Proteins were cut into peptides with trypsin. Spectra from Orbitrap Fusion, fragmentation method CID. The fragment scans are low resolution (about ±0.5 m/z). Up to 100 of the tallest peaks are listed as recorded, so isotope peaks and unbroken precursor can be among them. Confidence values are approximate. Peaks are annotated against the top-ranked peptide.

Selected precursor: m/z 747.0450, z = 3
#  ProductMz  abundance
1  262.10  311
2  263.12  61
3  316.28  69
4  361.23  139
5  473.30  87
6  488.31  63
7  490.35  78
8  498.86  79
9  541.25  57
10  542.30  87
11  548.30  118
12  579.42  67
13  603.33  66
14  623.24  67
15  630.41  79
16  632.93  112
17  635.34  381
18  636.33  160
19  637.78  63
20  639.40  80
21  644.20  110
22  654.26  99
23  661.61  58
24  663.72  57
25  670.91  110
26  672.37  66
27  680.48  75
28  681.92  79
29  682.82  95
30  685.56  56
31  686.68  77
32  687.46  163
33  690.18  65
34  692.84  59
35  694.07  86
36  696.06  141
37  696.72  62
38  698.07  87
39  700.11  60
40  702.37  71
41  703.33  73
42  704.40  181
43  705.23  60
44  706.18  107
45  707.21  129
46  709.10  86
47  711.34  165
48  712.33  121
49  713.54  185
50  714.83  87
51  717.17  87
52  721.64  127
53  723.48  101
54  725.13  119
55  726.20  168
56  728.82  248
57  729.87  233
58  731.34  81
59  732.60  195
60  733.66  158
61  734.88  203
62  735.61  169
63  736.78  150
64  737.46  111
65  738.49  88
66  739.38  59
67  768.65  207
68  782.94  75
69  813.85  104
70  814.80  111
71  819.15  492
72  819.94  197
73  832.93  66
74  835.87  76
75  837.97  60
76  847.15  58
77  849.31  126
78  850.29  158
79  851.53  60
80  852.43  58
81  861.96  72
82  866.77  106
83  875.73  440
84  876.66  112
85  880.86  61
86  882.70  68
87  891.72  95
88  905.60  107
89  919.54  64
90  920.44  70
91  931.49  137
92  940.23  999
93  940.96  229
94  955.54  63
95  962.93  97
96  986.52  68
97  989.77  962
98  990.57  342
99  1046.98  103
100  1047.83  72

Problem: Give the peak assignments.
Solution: 548.30 is y4, 635.34 is y5 +S, 849.31 is y7 +VD, 768.65 is y14^2+, 819.15 is y15^2+ +T, 875.73 is y16^2+ +L, 940.23 is y17^2+ +E, 989.77 is y18^2+ +V, 262.10 is b2 +FN, 361.23 is b3 +V, 490.35 is b4 +E, 603.33 is b5 +L, 704.40 is b6 +T, 639.40 is b12^2+, 696.06 is b13^2+ +L, 636.33 is y5 13C, 705.23 is b6 13C

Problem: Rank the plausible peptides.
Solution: FNVELTDGDTGKLVDSPFER
Assignment confidence: 0.99
Close rivals: none found

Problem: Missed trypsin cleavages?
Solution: The chain stayed uncut after K12, which makes 1.

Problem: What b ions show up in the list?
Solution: b2, b3, b4, b5, b6, b12 and b13.